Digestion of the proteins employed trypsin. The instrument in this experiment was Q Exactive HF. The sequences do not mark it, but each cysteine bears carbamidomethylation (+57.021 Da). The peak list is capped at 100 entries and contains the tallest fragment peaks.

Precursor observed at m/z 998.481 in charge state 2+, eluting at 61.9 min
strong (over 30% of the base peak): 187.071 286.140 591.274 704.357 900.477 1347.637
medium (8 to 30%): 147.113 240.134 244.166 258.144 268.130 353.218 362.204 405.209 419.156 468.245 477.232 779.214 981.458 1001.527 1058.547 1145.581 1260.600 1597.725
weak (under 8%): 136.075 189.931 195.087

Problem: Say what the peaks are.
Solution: 147.113 = y1, 362.204 = y3, 477.232 = y4, 591.274 = y5, 704.357 = y6, 900.477 = y8, 1001.527 = y9, 1058.547 = y10, 1145.581 = y11, 1260.600 = y12, 1347.637 = y13, 1597.725 = y15, 187.071 = b2, 286.140 = b3, 268.130 = b3-H2O, 468.245 = b5-H2O, 258.144 = a3, 136.075 = immonium Y

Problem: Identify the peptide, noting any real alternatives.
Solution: {"EGVISYSDSGTPVINDSQK": 0.99}

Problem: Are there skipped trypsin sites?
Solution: It has none.